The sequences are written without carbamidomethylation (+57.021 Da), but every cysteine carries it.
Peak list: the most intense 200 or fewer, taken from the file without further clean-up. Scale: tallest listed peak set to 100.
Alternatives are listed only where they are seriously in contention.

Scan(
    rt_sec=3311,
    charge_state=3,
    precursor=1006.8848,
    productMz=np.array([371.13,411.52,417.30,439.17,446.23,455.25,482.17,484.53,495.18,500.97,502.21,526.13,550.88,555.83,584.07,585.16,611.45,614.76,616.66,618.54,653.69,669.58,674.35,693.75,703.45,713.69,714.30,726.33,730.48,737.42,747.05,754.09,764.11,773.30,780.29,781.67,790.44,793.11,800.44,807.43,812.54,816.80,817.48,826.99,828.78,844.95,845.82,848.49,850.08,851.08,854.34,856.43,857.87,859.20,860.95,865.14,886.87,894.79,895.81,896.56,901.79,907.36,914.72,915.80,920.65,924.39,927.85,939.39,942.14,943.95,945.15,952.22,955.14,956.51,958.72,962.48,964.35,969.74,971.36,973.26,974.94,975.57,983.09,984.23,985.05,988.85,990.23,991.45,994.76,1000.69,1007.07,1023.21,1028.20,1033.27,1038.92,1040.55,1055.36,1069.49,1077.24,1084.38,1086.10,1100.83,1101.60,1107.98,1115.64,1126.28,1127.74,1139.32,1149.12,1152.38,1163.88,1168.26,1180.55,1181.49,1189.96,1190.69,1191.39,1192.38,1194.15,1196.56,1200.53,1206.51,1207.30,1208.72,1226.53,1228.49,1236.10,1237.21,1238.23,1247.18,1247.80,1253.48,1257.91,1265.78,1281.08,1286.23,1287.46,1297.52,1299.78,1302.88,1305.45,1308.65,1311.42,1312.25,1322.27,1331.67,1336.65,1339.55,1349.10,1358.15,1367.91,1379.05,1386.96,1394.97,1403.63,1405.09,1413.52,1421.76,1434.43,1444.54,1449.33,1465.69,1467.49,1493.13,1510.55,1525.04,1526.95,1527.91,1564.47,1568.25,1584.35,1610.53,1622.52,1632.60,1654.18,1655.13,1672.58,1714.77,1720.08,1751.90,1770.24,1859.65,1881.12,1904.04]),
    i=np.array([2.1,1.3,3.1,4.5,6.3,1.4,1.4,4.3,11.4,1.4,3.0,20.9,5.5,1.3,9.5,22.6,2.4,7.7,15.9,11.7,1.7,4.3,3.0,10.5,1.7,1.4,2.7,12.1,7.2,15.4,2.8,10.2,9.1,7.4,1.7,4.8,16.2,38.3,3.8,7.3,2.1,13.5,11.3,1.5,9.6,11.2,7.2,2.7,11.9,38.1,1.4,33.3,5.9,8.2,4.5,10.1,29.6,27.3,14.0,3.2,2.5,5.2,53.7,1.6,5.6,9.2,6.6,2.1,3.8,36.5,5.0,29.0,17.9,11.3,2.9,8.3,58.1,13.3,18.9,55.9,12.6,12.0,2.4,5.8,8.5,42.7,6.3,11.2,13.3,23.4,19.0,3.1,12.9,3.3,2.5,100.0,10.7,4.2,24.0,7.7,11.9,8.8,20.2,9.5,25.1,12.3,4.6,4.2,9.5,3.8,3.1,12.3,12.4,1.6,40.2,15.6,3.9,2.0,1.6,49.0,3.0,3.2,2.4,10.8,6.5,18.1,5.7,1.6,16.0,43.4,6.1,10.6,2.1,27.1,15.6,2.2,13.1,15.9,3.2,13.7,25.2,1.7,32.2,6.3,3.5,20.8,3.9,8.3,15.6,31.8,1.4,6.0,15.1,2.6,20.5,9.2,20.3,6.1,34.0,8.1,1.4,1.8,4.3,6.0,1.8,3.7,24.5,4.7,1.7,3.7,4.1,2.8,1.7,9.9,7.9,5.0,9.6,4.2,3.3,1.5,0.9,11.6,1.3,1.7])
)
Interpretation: VLAIEPEVILLDEPTSALDPISSAQIER (firm)
Mods: none
Molecular formula: C134H224N32O46
Calculated mass: 3017.6172 Da
Bonds covered: 12 of 27
Protein match: Phosphate ABC transporter ATP-binding protein (PhoT family) (C8U37_106144, A0A2T5IMF9)
Taxon: Trichococcus patagoniensis
Order taken from the database: V1-L2, A3-I4, P6-V8, P14-T15, S16-L18, D19-I26, E27-R28
Identified fragments:
- 693.75: y13 2+
- 793.11: y15 2+ +PT
- 914.72: y17 2+ +DE
- 971.36: y18 2+ +L
- 1028.20: y19 2+ +L
- 1084.38: y20 2+ +I
- 1247.18: y23 2+ +PEV
- 1311.42: y24 2+ +E
- 1403.63: y26 2+ +AI
- 526.13: b5
- 851.08: b8 +PEV
- 964.35: b9 +I
- 1077.24: b10 +L
- 1305.45: b12 +LD
- 1434.43: b13 +E
- 1632.60: b15 +PT
- 816.80: b15 2+
- 952.22: b18 2+ +SAL
- 1358.15: b26 2+
- 1287.46: b12-H2O
- 886.87: b17-H2O 2+
- 1349.10: b26-H2O 2+
- 1413.52: b27-H2O 2+
- 1228.49: y11 or b24-H2O 2+

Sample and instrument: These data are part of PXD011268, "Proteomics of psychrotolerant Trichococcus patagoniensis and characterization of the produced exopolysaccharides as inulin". The sample was sourced from Trichococcus patagoniensis. Digestion of the proteins employed trypsin. Acquisition details: instrument LTQ Orbitrap, fragmentation CID. Fragment m/z values are accurate only to about 0.5.